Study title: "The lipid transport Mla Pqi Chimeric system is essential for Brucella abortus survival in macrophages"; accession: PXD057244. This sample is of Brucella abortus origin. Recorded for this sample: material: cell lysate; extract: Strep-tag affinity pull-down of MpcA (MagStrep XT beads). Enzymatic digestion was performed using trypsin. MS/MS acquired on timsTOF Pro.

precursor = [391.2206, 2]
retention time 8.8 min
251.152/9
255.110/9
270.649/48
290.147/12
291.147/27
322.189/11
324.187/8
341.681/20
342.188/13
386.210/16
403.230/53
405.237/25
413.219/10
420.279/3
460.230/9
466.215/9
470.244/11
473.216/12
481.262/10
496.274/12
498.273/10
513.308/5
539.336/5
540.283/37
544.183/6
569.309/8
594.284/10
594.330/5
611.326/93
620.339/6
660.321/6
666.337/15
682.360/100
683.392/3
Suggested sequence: VAAHIDR [0.99]
Modifications: none
Precursor mass error: +3.1 ppm
Intensity explained: 63%
Cleavages seen: 5 of 6
Source protein: ATP-dependent helicase (BruAb1_1754, Q57BB2)
Protein positions: 606-612
Taxon: Brucella abortus
Neutral mass: 780.427 Da
Residues whose order the peaks leave open: D6-R7
Labelled peaks:
mz,ion
251.152,internal HI
270.649,y4++
290.147,y2
322.189,internal AHI
341.681,y6++
386.210,y3-NH3
403.230,y3
540.283,y4
611.326,y5
682.360,y6